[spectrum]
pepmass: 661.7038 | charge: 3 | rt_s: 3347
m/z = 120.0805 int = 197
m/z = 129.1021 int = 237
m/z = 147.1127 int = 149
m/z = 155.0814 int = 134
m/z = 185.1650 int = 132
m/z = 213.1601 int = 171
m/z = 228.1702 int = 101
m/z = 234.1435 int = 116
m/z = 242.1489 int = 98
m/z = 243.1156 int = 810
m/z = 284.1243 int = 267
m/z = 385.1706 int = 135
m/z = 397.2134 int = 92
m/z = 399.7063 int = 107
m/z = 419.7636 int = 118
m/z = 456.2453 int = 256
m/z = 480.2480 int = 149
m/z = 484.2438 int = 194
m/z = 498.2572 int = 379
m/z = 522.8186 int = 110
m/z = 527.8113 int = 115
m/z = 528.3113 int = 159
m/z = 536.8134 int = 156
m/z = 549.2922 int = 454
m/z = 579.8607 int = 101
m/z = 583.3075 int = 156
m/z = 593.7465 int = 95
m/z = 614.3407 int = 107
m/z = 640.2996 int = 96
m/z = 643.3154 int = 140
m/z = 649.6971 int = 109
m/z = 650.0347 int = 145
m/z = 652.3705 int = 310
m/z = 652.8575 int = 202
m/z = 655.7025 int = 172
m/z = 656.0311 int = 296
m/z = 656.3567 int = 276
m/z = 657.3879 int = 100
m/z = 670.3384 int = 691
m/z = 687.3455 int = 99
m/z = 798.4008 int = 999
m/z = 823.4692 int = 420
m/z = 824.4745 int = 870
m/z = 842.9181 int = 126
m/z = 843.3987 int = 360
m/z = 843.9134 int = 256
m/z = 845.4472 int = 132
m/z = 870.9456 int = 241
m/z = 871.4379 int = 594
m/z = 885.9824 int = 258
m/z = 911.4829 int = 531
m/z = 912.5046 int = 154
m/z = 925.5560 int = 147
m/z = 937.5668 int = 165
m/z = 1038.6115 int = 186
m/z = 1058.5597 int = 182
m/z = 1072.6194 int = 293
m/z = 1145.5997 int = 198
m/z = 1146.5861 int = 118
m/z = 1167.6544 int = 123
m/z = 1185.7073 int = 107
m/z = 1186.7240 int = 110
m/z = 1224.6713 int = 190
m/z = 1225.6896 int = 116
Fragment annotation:
| m/z | ion |
|---|---|
| 147.1127 | y1 |
| 234.1435 | y2 |
| 397.2134 | y3 |
| 484.2438 | y4 |
| 583.3075 | y5 |
| 670.3384 | y6 |
| 798.4008 | y7 |
| 399.7063 | y7^2 |
| 911.4829 | y8 |
| 456.2453 | y8^2 |
| 1058.5597 | y9 |
| 1145.5997 | y10 |
| 885.9824 | y15^2 |
| 213.1601 | b2 |
| 419.7636 | b7^2 |
| 925.5560 | b8 |
| 1072.6194 | b9 |
| 536.8134 | b9^2 |
| 1185.7073 | b10 |
| 657.3879 | b11^2 |
| 129.1021 | y1-H2O |
| 527.8113 | b9-H2O^2 |
| 185.1650 | a2 |
| 655.7025 | precursor-H2O^3 |
| 656.0311 | precursor-NH3^3 |
| 228.1702 | internal VK |
| 242.1489 | internal IQ |
| 120.0805 | Imm-F |
Top candidate: IVKPLWTSFIQSVSYSK (99%)
Error: +0.9 ppm | Intensity explained: 43% | Cleavages seen: 11 of 16 | Residues whose order the peaks leave open: I1-V2, K3-T7

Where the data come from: Experimental condition: run type: standard. How were the ions fragmented? By HCD. Sample: chemically synthesised peptides.